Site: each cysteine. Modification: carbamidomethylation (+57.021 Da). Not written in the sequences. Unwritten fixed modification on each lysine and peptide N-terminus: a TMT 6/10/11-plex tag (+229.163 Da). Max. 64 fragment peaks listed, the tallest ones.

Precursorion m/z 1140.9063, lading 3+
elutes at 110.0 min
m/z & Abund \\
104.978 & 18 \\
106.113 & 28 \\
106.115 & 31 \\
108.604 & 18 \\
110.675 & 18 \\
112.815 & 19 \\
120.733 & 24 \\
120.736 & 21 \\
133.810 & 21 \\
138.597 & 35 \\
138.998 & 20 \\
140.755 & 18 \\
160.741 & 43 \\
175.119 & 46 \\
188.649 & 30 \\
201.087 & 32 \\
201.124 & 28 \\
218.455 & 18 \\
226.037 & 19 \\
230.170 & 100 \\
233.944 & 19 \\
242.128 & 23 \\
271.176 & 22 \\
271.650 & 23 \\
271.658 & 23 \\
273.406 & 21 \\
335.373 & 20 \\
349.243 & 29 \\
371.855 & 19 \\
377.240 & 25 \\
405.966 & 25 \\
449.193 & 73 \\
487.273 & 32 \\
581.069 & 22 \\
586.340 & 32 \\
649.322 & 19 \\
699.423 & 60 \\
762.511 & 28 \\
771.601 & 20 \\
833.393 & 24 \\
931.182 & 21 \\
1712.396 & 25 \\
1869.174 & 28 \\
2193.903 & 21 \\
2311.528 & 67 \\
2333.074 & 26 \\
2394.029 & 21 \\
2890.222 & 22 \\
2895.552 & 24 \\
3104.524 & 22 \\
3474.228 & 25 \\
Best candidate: EQVLITIDLDDLAEFNESLAEAVVDNCR
Chance of being right: 60%
Other candidates: none of these [40%]
Observed mass: 3419.697 Da
Interpreted peaks: [(175.119, "y1"), (449.193, "y3"), (833.393, "y7"), (487.273, "b2"), (586.340, "b3"), (699.423, "b4"), (230.170, "tag ion")]

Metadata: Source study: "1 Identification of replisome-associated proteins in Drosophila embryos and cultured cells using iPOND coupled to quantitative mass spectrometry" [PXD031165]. The origin of the sample is Drosophila melanogaster. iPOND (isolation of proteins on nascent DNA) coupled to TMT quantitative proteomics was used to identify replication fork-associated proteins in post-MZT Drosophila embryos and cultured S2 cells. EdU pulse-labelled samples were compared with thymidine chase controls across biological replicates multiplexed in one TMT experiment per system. Sample details: material: whole embryos; time: 3-5 h after egg laying (post-MZT); extract: iPOND streptavidin pull-down of EdU-labelled nascent chromatin; multiplexed conditions: EdU pulse and thymidine chase replicates. Proteolysis: trypsin. For these spectra the fragmentation method was HCD.